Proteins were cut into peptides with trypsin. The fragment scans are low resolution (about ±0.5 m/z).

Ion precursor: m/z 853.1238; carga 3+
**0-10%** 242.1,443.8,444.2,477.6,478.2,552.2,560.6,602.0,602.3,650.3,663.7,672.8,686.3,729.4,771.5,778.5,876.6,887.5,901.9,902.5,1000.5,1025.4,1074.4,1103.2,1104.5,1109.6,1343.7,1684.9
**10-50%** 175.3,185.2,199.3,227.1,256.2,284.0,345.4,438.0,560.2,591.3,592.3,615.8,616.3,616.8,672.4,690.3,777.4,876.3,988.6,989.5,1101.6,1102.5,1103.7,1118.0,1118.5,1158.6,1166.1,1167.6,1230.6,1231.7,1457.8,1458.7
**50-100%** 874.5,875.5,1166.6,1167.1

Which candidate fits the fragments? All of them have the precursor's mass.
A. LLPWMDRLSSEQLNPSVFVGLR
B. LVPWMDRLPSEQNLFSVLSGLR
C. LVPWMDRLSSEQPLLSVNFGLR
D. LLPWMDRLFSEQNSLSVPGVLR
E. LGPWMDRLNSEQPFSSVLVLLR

Final answer: A, LLPWMDRLSSEQLNPSVFVGLR.

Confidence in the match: near certain
Annotated peaks: 175.3 = y1; 199.3 = a2; 227.1 = b2; 345.4 = y3; 438.0 = y8++; 444.2 = y4; 591.3 = y5; 615.8 = y11++; 672.4 = y6-H2O; 690.3 = y6; 777.4 = y7; 874.5 = y8; 875.5 = y8 13C; 901.9 = y16++; 988.6 = y9; 989.5 = y9 13C; 1025.4 = b8; 1101.6 = y10; 1118.0 = y19++; 1166.6 = y20++